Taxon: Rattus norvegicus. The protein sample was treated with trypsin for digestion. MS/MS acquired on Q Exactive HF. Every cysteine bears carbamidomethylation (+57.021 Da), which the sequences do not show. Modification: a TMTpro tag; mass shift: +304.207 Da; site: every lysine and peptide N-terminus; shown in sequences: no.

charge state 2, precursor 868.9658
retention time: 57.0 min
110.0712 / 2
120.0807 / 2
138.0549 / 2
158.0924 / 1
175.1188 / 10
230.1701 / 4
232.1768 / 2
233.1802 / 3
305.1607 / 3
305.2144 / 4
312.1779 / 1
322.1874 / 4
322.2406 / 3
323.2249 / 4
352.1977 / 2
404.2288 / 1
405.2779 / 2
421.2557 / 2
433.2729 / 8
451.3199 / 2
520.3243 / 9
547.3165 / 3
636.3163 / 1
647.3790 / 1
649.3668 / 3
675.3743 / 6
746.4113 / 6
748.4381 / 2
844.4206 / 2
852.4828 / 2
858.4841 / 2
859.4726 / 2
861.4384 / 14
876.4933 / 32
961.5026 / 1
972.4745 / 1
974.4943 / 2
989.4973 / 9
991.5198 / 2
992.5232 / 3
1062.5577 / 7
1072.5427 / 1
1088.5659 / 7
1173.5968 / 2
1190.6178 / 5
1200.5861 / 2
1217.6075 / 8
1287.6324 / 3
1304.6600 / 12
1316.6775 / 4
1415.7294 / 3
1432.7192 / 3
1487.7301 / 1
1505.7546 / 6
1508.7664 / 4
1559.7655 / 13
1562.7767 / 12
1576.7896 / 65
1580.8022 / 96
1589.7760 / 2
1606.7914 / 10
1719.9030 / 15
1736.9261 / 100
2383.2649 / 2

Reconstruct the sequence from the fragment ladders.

With m/z 868.9658 and charge 2+, the precursor has a neutral mass of 1735.917 Da.

y-ion ladder, read starting at the C-terminus, from H2O plus a proton (19.018):
y1 175.1188: +156.1010 = R
y2 322.1874: +147.0686 = F
y3 421.2557: +99.0683 = V
y4 520.3243: +99.0686 = V
y5 649.3668: +129.0425 = E
y6 748.4381: +99.0713 = V
y7 876.4933: +128.0552 = Q
y8 991.5198: +115.0265 = D
y9 1062.5577: +71.0379 = A
y10 1190.6178: +128.0601 = Q
y11 1304.6600: +114.0422 = N
Step from the last y ion to MH+: 432.26 = Q with the terminal +304.21

b series, N-terminal end first, starting from the mass of a proton (1.007):
b1 433.2729: +432.2656 = Q with the terminal +304.21
b2 547.3165: +114.0436 = N
b3 675.3743: +128.0578 = Q
b4 746.4113: +71.0370 = A
b5 861.4384: +115.0271 = D
b6 989.4973: +128.0589 = Q
b7 1088.5659: +99.0686 = V
b8 1217.6075: +129.0416 = E
b9 1316.6775: +99.0700 = V
From the last b ion up to MH+ less water: 402.24 = a gap, not read here

The spectrum is assigned to QNQADQVEVVFR, calculated mass 1735.918 Da.

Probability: 99%
What each peak is: 1736.93 prec | 876.49 y7 | 861.44 b5 | 1304.66 y11 | 175.12 y1 | 520.32 y4 | 989.50 b6 | 1217.61 b8 | 433.27 b1 | 1062.56 y9 | 1088.57 b7 | 675.37 b3 | 746.41 b4 | 1190.62 y10 | 322.19 y2 | 305.21 cleaved tag | 1316.68 b9 | 547.32 b2 | 305.16 y2-NH3 | 649.37 y5 | 1287.63 y11-NH3 | 992.52 y8 13C | 405.28 a1 | 421.26 y3 | 859.47 y7-NH3 | 991.52 y8 | 1173.60 y10-NH3 | 1200.59 b8-NH3 | 748.44 y6 | 120.08 immonium F | 858.48 y7-H2O | 974.49 y8-NH3 | 647.38 a3 | 158.09 y1-NH3 | 972.47 b6-NH3 | 404.23 y3-NH3 | 961.50 a6